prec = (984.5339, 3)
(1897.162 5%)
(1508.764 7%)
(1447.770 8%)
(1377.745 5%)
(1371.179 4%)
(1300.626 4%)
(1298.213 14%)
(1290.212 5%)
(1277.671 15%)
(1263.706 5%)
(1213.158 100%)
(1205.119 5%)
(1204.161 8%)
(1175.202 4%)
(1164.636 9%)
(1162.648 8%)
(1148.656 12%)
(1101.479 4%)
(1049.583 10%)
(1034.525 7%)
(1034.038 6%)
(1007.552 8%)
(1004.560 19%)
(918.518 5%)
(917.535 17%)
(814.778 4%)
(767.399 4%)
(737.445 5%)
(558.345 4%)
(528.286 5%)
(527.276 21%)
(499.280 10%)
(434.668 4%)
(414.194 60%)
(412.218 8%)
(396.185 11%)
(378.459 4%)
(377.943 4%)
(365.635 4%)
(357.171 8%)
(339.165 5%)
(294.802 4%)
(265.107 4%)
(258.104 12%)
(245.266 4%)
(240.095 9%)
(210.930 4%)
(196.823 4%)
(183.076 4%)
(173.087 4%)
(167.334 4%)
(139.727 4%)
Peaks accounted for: 1213.158 -> y24^2+, 414.194 -> b5, 527.276 -> b6, 1004.560 -> y9, 917.535 -> y8, 1277.671 -> y12, 1298.213 -> y26^2+, 258.104 -> b3, 396.185 -> b5-18, 499.280 -> a6, 240.095 -> b3-18, 1164.636 -> y23^2+, 1007.552 -> y19^2+, 1162.648 -> y11, 1204.161 -> y24-18^2+, 357.171 -> b4, 1447.770 -> y14, 412.218 -> int PGGSL, 339.165 -> b4-18, 183.076 -> b2-18, 558.345 -> y5, 173.087 -> a2
Best match: [Acetyl]-ASGVGLPGGSLPIKDLAVDSASPVYQAVIK (good, 90%)
Modified residues: acetylation on the N-terminus
Molecular formula: C133H219N33O42
Theoretical neutral mass: 2950.6015 Da
Intensity explained: 71%
Bonds covered: 12 of 29
Measured neutral mass: 2950.580 Da
Order not fixed by the main ion series: A1-G3, G8-L11, P12-L16, A17-V18, S20-A21, P23-Y25, Q26-K30

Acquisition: In terms of species, the sample is from Homo sapiens. Protease: trypsin. Acquired with HCD fragmentation.